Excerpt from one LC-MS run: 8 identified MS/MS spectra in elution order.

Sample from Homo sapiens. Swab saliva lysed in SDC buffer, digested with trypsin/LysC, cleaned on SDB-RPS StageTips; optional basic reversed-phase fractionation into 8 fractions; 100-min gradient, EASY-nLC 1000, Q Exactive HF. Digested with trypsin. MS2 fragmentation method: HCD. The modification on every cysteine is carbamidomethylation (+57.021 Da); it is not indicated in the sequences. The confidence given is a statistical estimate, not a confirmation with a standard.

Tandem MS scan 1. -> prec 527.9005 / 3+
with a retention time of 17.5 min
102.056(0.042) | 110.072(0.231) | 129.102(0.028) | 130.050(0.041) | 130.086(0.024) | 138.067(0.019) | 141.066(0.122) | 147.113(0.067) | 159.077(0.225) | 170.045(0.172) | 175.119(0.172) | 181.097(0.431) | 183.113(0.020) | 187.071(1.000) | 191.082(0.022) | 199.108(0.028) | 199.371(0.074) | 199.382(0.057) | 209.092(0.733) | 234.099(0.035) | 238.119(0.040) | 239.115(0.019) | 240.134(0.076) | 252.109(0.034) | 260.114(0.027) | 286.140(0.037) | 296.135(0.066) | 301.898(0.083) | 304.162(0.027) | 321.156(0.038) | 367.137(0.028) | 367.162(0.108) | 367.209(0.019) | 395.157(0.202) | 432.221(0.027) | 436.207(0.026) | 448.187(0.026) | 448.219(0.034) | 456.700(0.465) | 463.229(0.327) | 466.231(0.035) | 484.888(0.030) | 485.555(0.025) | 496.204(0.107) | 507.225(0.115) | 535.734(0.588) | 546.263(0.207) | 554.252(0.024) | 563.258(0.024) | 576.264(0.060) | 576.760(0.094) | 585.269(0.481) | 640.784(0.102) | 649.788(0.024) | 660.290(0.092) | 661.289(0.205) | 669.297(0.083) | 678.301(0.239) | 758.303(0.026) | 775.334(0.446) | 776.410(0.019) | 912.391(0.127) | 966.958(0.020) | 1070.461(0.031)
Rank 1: EPGEVGTHNDNQER
Confidence: high
Other candidates: none in contention
Mass error: -1.2 ppm | From protein: SPARC-like protein 1 (SPARCL1, Q14515) | Order not shown by the fragments: none
Fragment matches: a1 at 102.056 | imm H at 110.072 | internal GT-H2O at 141.066 | internal GT at 159.077 | y1 at 175.119 | internal GE at 187.071 | a2 at 199.108 | b2-H2O at 209.092 | internal TH at 239.115 | internal HN at 252.109 | internal GEV at 286.140 | internal GTH at 296.135 | y2 at 304.162 | internal HND at 367.137 | b4-H2O at 395.157 | y3 at 432.221 | y7-NH3++ at 448.187 | y7++ at 456.700 | y13+++ at 484.888 | y8++ at 507.225 | y9++ at 535.734 | y4 at 546.263 | y10-H2O++ at 576.264 | y10-NH3++ at 576.760 | y10++ at 585.269 | y11-H2O++ at 640.784 | y11++ at 649.788 | y5 at 661.289 | y12-H2O++ at 669.297 | y12++ at 678.301 | y6-NH3 at 758.303 | y6 at 775.334 | y7 at 912.391 | y9 at 1070.461

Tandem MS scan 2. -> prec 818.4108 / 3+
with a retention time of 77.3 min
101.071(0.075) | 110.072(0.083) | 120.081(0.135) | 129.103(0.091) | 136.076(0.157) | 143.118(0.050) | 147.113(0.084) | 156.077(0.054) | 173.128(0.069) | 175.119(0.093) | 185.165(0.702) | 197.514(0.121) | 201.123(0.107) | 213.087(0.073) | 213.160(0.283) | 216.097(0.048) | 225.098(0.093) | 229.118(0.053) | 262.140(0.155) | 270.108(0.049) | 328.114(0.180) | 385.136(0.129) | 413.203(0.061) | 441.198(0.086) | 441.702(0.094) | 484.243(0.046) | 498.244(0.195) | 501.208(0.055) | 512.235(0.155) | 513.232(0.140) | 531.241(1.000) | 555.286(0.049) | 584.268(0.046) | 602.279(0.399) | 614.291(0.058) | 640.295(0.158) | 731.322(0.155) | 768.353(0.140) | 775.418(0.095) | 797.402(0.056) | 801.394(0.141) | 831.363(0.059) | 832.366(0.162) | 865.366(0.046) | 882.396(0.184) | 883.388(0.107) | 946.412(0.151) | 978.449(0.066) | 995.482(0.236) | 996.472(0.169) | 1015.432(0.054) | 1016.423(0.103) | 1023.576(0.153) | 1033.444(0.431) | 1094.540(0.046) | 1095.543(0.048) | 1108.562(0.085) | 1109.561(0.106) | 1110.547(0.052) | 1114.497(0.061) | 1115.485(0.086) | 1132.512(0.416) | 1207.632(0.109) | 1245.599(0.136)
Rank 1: VIPDDLAQQNLIVSNTEAPGDDK picked at isotope +1
Confidence: fairly high
Other candidates: none in contention
From protein: Desmocollin-2 (DSC2, Q02487) | Order not shown by the fragments: V1-I2, P3-N10, P19-D21
Fragment matches: imm Q at 101.071 | y1-H2O at 129.103 | y1 at 147.113 | a2 at 185.165 | internal DL-CO at 201.123 | internal PD at 213.087 | b2 at 213.160 | internal NT at 216.097 | internal DL at 229.118 | y2 at 262.140 | internal PGD at 270.108 | internal PDD at 328.114 | internal PGDD at 385.136 | internal IPDD at 441.198 | internal PDDLA at 512.235 | y5-H2O at 513.232 | y5 at 531.241 | y6-H2O at 584.268 | y6 at 602.279 | y12-H2O++ at 614.291 | internal PDDLAQ at 640.295 | y7 at 731.322 | y8 at 832.366 | y9 at 946.412 | y10-H2O at 1015.432 | y10-NH3 at 1016.423 | y10 at 1033.444 | b10 at 1094.540 | b10 isotope at 1095.543 | y11-H2O at 1114.497 | y11-NH3 at 1115.485 | y11 at 1132.512 | b11 at 1207.632 | y12 at 1245.599

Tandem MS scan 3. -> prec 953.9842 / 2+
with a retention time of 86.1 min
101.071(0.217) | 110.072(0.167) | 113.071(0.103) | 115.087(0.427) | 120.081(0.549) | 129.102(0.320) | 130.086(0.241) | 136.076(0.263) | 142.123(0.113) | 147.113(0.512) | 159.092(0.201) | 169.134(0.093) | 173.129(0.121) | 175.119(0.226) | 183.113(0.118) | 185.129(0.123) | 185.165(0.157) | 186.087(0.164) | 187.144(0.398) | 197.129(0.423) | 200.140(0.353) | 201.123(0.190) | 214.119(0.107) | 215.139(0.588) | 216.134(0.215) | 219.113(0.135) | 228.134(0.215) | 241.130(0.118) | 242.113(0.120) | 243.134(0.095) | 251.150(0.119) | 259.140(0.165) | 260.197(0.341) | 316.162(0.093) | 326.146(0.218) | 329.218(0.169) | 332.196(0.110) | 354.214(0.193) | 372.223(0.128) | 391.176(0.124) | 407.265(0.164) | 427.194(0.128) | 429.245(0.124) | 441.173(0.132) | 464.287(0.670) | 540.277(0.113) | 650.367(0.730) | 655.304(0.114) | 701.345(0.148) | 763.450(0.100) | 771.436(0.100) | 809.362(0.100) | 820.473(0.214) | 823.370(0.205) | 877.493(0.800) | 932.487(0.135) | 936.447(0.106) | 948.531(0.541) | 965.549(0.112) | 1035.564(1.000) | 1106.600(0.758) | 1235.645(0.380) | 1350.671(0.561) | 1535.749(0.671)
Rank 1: ITR(cit)GQDEASAGGIWGFIK
Confidence: high
Other candidates: none in contention
Mass error: -2.4 ppm | From protein: Protein PRRC1 (PRRC1, Q96M27) | Order not shown by the fragments: I1-T2
Fragment matches: imm Q at 101.071 | imm F at 120.081 | y1-H2O at 129.102 | y1-NH3 at 130.086 | y1 at 147.113 | imm W at 159.092 | internal GQ at 186.087 | a2 at 187.144 | b2-H2O at 197.129 | b2 at 215.139 | internal GGI at 228.134 | internal TR(cit)-H2O at 241.130 | internal TR(cit) at 259.140 | y2 at 260.197 | internal TR(cit)G at 316.162 | b3-H2O at 354.214 | b3 at 372.223 | internal WGF at 391.176 | y3 at 407.265 | b4 at 429.245 | y4 at 464.287 | b5-NH3 at 540.277 | y5 at 650.367 | b6-NH3 at 655.304 | y6 at 763.450 | y7 at 820.473 | y8 at 877.493 | y9 at 948.531 | y10 at 1035.564 | y11 at 1106.600 | y12 at 1235.645 | y13 at 1350.671 | y15 at 1535.749

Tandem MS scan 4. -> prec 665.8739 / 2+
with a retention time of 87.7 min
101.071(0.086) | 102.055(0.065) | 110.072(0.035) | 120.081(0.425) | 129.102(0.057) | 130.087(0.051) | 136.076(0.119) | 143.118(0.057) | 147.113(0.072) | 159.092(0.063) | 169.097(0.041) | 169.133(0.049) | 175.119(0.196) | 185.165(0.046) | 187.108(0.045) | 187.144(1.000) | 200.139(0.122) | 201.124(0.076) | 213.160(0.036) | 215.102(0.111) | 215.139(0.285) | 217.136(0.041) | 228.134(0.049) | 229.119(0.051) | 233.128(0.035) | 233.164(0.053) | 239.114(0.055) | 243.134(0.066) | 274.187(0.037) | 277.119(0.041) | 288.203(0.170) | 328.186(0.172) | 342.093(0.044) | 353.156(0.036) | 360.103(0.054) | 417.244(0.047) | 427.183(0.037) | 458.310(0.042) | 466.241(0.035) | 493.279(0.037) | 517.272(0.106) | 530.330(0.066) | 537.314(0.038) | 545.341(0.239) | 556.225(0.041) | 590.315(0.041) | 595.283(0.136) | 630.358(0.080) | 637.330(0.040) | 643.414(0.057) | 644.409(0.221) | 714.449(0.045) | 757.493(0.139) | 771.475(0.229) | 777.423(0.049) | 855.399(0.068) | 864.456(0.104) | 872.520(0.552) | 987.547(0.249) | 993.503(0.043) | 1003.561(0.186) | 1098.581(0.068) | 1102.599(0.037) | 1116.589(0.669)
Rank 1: VDLMTGALILER
Confidence: high
Other candidates: none in contention
Mass error: +0.5 ppm | From protein: Protocadherin Fat 2 (FAT2, Q9NYQ8) | Order not shown by the fragments: V1-D2, L10-E11
Fragment matches: imm E at 102.055 | y1 at 175.119 | a2 at 187.108 | b2 at 215.102 | b3 at 328.186 | y3 at 417.244 | y9-H2O++ at 493.279 | y4 at 530.330 | y5 at 643.414 | y6 at 714.449 | y7 at 771.475 | y8 at 872.520 | y9 at 1003.561

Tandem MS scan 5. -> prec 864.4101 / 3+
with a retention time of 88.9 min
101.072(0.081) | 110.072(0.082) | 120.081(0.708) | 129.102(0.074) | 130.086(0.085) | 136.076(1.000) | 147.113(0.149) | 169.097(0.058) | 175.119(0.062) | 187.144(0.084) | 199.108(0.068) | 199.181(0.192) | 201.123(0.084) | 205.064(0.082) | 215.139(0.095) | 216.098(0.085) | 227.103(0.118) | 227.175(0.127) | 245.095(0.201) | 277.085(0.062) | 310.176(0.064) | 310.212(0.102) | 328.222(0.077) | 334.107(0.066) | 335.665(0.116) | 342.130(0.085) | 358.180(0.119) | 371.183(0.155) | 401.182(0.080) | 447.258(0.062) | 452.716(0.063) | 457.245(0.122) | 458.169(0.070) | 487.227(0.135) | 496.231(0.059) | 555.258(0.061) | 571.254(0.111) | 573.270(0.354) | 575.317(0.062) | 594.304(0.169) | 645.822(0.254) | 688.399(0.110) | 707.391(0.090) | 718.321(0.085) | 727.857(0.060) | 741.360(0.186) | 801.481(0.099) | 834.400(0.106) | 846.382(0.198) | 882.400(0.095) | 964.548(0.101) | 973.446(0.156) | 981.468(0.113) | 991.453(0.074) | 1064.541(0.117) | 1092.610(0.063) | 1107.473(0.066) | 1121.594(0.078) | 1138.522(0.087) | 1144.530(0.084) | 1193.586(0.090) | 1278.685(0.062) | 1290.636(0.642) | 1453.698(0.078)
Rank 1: PM(ox)LSQPAYSFYPEDEILHFYK
Confidence: high
Other candidates: none in contention
Mass error: -0.2 ppm | From protein: Occludin (OCLN, Q16625) | Order not shown by the fragments: P1-M2, S4-Q5, P6-A7, Y8-S9, D14-I16
Fragment matches: imm Q at 101.072 | imm H at 110.072 | imm F at 120.081 | y1-H2O at 129.102 | y1-NH3 at 130.086 | imm Y at 136.076 | y1 at 147.113 | internal PA at 169.097 | internal PE-CO at 199.108 | internal IL-CO at 199.181 | internal LS at 201.123 | internal SQ at 216.098 | internal PE at 227.103 | internal IL at 227.175 | b2 at 245.095 | y2 at 310.176 | internal PED at 342.130 | b3 at 358.180 | y3 at 457.245 | b5-H2O at 555.258 | b5 at 573.270 | y4 at 594.304 | y10++ at 645.822 | y5 at 707.391 | b7 at 741.360 | b9-H2O at 973.446 | b9 at 991.453 | y8 at 1064.541 | b10 at 1138.522 | y9 at 1193.586 | y10 at 1290.636 | y11 at 1453.698

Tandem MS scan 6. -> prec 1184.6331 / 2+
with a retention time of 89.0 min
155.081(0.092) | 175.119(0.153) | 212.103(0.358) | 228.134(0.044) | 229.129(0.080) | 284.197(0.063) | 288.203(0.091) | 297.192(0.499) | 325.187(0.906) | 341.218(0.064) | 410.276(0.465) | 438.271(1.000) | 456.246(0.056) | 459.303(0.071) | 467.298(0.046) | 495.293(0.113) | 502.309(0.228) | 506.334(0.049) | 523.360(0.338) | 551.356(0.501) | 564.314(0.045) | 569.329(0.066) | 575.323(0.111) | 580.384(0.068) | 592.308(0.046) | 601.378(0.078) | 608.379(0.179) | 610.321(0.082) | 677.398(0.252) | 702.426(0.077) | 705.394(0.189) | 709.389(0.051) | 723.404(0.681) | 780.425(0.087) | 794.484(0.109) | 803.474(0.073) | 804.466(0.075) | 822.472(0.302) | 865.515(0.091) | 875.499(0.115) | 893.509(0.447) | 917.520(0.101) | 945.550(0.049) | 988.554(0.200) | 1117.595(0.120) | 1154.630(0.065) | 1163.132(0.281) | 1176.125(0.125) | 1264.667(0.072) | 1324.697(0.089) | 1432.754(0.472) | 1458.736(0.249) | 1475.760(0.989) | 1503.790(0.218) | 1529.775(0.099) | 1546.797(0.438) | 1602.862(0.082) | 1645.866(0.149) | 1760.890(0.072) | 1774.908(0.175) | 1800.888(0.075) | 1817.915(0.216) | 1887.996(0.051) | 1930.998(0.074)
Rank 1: PGGLLLGDVAPNFEANTTVGR(cit)IR
Confidence: high
Other candidates: none in contention
Mass error: -1.3 ppm | From protein: Peroxiredoxin-6 (PRDX6, P30041) | Order not shown by the fragments: P1-G2, P11-N12, G20-R21
Fragment matches: b2 at 155.081 | y1 at 175.119 | b3 at 212.103 | internal GGL at 228.134 | internal GLL at 284.197 | y2 at 288.203 | a4 at 297.192 | b4 at 325.187 | internal GGLL at 341.218 | a5 at 410.276 | b5 at 438.271 | y4 at 502.309 | a6 at 523.360 | b6 at 551.356 | a7 at 580.384 | y5 at 601.378 | b7 at 608.379 | y6 at 702.426 | b8-H2O at 705.394 | b8 at 723.404 | y7 at 803.474 | b9-H2O at 804.466 | b9 at 822.472 | a10 at 865.515 | b10-H2O at 875.499 | b10 at 893.509 | y8 at 917.520 | y9 at 988.554 | y10 at 1117.595 | precursor-NH3++ at 1176.125 | y11 at 1264.667 | y13-NH3 at 1458.736 | y13 at 1475.760 | y14-NH3 at 1529.775 | y14 at 1546.797 | y15 at 1645.866 | y16 at 1760.890 | y17-NH3 at 1800.888 | y17 at 1817.915 | y18 at 1930.998

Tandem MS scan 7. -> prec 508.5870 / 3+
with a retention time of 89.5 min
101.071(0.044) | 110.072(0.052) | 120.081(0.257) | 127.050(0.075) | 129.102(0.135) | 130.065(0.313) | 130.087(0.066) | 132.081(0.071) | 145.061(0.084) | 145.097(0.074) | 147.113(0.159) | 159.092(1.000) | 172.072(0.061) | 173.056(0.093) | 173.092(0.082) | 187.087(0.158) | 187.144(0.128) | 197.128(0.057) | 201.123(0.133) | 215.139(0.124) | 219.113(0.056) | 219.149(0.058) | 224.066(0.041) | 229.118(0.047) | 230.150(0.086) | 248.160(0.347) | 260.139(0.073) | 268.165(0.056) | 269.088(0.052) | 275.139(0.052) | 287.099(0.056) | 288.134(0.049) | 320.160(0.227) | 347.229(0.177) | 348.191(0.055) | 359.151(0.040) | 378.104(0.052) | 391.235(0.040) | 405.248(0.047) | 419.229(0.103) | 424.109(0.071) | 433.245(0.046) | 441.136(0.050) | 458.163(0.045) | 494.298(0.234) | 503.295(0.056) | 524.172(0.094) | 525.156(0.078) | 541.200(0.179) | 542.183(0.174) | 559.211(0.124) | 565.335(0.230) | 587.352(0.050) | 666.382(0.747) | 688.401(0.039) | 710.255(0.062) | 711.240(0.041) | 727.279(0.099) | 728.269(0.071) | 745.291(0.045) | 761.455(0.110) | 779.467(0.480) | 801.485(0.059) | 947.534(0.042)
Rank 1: DGNGNTWLTAFVTK
Confidence: high
Other candidates: none in contention
Mass error: -1.6 ppm | From protein: Alpha-2-macroglobulin-like protein 1 (A2ML1, A8K2U0) | Order not shown by the fragments: D1-G2, G4-N5
Fragment matches: imm F at 120.081 | y1-H2O at 129.102 | y1-NH3 at 130.087 | a2 at 145.061 | internal TA-CO at 145.097 | y1 at 147.113 | imm W at 159.092 | internal GN at 172.072 | b2 at 173.056 | internal TA at 173.092 | internal LT-CO at 187.144 | internal LT-H2O at 197.128 | internal VT at 201.123 | internal LT at 215.139 | internal AF at 219.113 | y2-H2O at 230.150 | y2 at 248.160 | internal TW-CO at 260.139 | b3-H2O at 269.088 | b3 at 287.099 | internal TW at 288.134 | internal TAF at 320.160 | y3 at 347.229 | internal FVT at 348.191 | internal TAFV at 419.229 | internal LTAF at 433.245 | b5-NH3 at 441.136 | b5 at 458.163 | y4 at 494.298 | b6-H2O at 541.200 | b6-NH3 at 542.183 | b6 at 559.211 | y5 at 565.335 | y6 at 666.382 | b7-H2O at 727.279 | b7-NH3 at 728.269 | b7 at 745.291 | y7-H2O at 761.455 | y7 at 779.467 | y8-H2O at 947.534

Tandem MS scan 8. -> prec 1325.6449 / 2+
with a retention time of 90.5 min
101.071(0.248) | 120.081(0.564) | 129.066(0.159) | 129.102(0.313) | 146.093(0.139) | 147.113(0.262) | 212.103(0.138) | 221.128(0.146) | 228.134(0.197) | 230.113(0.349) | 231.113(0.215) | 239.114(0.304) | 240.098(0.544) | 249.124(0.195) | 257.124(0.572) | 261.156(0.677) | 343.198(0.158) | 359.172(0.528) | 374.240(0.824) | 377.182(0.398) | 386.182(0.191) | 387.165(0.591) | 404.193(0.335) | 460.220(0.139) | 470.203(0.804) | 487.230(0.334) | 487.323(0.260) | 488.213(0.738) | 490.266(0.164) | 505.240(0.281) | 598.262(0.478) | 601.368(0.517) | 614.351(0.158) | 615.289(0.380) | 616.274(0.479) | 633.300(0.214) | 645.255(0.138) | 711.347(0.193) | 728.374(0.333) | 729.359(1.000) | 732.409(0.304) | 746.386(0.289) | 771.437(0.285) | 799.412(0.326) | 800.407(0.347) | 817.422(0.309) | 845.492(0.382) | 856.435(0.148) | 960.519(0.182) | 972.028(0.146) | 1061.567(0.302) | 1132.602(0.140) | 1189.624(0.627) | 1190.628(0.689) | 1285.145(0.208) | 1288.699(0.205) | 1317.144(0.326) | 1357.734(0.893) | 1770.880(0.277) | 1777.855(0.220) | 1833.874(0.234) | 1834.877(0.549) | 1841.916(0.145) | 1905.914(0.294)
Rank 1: QQFTQLAGPDM(ox)EVGATDLMNILNK
Confidence: high
Other candidates: none in contention
Mass error: -1.0 ppm | From protein: Calpain small subunit 2 (CAPNS2, Q96L46) | Order not shown by the fragments: G8-E12
Fragment matches: a1 at 101.071 | imm F at 120.081 | internal AG at 129.066 | y1-H2O at 129.102 | y1 at 147.113 | internal TQ-H2O at 212.103 | internal FT-CO at 221.128 | internal NI at 228.134 | internal TQ at 230.113 | internal FT-H2O at 231.113 | b2-H2O at 239.114 | b2-NH3 at 240.098 | internal FT at 249.124 | b2 at 257.124 | y2 at 261.156 | internal TQL at 343.198 | internal LMN at 359.172 | y3 at 374.240 | internal QFT at 377.182 | b3-H2O at 386.182 | b3-NH3 at 387.165 | b3 at 404.193 | b4-H2O at 487.230 | y4 at 487.323 | b4-NH3 at 488.213 | internal FTQL at 490.266 | b4 at 505.240 | y5 at 601.368 | b5-H2O at 615.289 | b5-NH3 at 616.274 | b5 at 633.300 | internal PDM(ox)EVG at 645.255 | b6-H2O at 728.374 | b6-NH3 at 729.359 | y6 at 732.409 | b6 at 746.386 | b7-H2O at 799.412 | b7 at 817.422 | y7 at 845.492 | b8-H2O at 856.435 | y8 at 960.519 | y9 at 1061.567 | y10 at 1132.602 | y11 at 1189.624 | y11 isotope at 1190.628 | y12 at 1288.699 | precursor-NH3++ at 1317.144 | y17 at 1833.874